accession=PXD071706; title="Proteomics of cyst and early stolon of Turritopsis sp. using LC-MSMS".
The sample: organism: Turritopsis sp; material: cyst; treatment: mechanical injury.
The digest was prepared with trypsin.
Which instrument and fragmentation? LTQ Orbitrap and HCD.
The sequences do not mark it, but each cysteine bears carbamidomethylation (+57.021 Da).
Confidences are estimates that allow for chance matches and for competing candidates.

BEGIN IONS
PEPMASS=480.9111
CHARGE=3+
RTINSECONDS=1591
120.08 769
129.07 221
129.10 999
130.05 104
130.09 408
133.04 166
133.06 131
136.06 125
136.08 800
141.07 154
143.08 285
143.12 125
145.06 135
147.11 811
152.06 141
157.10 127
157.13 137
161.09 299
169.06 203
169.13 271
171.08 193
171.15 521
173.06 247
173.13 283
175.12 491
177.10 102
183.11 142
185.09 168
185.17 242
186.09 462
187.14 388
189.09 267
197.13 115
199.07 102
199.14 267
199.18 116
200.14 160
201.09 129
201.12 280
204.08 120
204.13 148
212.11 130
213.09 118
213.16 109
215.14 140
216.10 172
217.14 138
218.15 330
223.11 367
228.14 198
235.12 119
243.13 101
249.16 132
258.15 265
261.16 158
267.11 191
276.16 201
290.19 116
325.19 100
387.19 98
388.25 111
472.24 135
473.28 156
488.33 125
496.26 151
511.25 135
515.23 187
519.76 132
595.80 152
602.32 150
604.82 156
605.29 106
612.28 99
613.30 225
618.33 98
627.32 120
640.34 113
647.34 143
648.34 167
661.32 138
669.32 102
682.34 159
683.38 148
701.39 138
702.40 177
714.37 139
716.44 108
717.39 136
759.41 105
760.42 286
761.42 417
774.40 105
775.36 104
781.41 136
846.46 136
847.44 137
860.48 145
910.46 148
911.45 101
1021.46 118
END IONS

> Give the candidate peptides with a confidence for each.
- STTLQEVYKDEK (near certain, 99%)

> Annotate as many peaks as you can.
129.10 -> y1-H2O | 130.09 -> y1-NH3 | 136.08 -> immonium Y | 147.11 -> y1 | 161.09 -> a2 | 171.08 -> b2-H2O | 189.09 -> b2 | 258.15 -> y2-H2O | 276.16 -> y2 | 511.25 -> y8-NH3^2 | 519.76 -> y8^2 | 682.34 -> y5 | 781.41 -> y6 | 910.46 -> y7

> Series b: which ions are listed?
b2.

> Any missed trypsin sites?
1 missed, following K9.

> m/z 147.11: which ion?
m/z 147.11 is assigned as y1, that is, the last residue (K), charge 1+.

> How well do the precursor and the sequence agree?
Error in ppm: -2.0 (calculated m/z 480.9121).